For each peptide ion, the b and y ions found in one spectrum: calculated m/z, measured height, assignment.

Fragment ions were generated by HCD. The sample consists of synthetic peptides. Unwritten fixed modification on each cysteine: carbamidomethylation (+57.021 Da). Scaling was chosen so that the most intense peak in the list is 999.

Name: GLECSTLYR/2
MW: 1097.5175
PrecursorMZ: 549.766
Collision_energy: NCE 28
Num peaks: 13
171.113 549 b2+
175.119 140 y1+
300.155 130 b3+
338.182 310 y2+
400.192 80 y6++
451.266 190 y3+
464.713 110 y7++
521.255 50 y8++
547.218 10 b5+
552.314 270 y4+
639.346 679 y5+
799.377 999 y6+
928.419 839 y7+

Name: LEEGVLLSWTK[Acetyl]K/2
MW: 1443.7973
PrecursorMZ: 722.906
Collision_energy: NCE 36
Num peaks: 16
147.113 90 y1+
243.134 999 b2+
317.218 759 y2+
372.177 130 b3+
418.266 789 y3+
429.198 170 b4+
528.266 110 b5+
604.345 470 y4+
641.350 40 b6+
691.377 989 y5+
804.461 669 y6+
917.545 819 y7+
1016.614 80 y8+
1073.635 260 y9+
1202.678 250 y10+
1331.721 40 y11+

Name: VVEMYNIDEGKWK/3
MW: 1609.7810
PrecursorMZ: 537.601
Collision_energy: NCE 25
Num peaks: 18
147.113 20 y1+
199.144 270 b2+
328.187 50 b3+
333.192 50 y2+
381.693 10 y6++
495.256 30 y8++
518.309 30 y4+
576.788 150 y9++
642.308 210 y10++
647.351 60 y5+
706.829 999 y11++
736.333 20 b6+
756.364 290 y12++
762.378 130 y6+
875.462 50 y7+
989.505 70 y8+
1152.568 50 y9+
1283.609 10 y10+

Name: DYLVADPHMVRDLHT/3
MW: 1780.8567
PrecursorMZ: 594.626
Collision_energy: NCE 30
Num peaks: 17
120.066 10 y1+
257.124 90 y2+
279.098 609 b2+
370.208 70 y3+
392.182 250 b3+
491.250 30 b4+
504.756 90 y8++
553.282 999 y9++
610.796 70 y10++
641.337 30 y5+
646.314 330 y11++
695.848 380 y12++
740.405 40 y6+
752.390 280 y13++
871.445 70 y7+
1008.504 20 y8+
1105.557 40 y9+

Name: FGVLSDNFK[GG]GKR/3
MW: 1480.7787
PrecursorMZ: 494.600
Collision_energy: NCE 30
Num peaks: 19
175.119 90 y1+
205.097 290 b2+
303.214 10 y2+
304.166 140 b3+
360.235 130 y3+
375.224 30 y5++
417.250 10 b4+
432.246 160 y6++
489.759 140 y7++
533.275 849 y8++
589.817 999 y9++
602.373 100 y4+
639.352 310 y10++
667.862 779 y11++
749.442 50 y5+
863.485 70 y6+
978.512 80 y7+
1065.544 180 y8+
1178.628 30 y9+